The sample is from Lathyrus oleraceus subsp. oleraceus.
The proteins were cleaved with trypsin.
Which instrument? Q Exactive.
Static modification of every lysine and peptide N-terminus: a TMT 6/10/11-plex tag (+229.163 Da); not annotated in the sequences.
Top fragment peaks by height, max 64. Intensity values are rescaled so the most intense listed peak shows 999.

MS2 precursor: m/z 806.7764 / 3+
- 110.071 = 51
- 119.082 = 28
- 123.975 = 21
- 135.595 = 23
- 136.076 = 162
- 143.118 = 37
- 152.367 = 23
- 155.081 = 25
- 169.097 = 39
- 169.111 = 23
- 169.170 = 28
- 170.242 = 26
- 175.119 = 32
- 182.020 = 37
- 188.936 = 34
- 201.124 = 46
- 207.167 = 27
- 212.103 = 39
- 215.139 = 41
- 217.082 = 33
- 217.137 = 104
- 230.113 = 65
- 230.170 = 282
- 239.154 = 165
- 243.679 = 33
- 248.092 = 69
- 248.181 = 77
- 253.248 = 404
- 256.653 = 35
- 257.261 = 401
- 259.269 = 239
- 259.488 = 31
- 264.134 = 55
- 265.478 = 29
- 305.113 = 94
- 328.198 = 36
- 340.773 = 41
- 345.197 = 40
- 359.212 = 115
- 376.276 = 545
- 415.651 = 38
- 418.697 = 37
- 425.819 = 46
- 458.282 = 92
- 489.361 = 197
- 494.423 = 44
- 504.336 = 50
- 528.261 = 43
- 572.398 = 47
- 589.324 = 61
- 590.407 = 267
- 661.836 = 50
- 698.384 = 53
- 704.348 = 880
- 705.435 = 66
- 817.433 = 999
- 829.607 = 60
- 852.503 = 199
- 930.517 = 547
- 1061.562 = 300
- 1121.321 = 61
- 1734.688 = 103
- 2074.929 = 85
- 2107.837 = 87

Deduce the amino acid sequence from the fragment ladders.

Precursor m/z 806.7764 at 3+ works out to 2417.307 Da neutral mass.

y ladder (C-terminus first), start = water + proton (19.018):
y1 376.276: +357.258 = K(+229.16)
y2 489.361: +113.085 = L/I
y3 590.407: +101.046 = T
y4 705.435: +115.028 = D
y5 852.503: +147.068 = F
Mass difference, last y ion to MH+: 1565.81 = residues not identified by this step

Here is the b series, read from the N-terminus and starting from a proton (1.007):
b1 359.212: +358.205 = E with the terminal +229.16
b2 458.282: +99.070 = V
b3 589.324: +131.042 = M
b4 704.348: +115.024 = D
b5 817.433: +113.085 = L/I
b6 930.517: +113.084 = L/I
b7 1061.562: +131.045 = M

Across the two ladders, b 1061.562 to the complement of y 852.503: 505.26 = residues not identified by this step

Combined: EVMDLLM[gap 505.26]FDTLK. These steps give only the mass of each gap. L = Leu or Ile.

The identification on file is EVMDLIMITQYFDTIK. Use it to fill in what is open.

Gap 505.26 -> ITQY (505.254)
Its calculated mass is 2417.299 Da, and the precursor gives 2417.307.

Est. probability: 0.99
Fragment matches:
136.076,Imm-Y
212.103,int(TQ-H2O)
215.139,int(IT)
217.082,int(DT)
230.113,int(TQ)
230.170,whole tag
359.212,b1
376.276,y1
458.282,b2
489.361,y2
572.398,y3-H2O
589.324,b3
590.407,y3
704.348,b4
705.435,y4
817.433,b5
852.503,y5
930.517,b6
1061.562,b7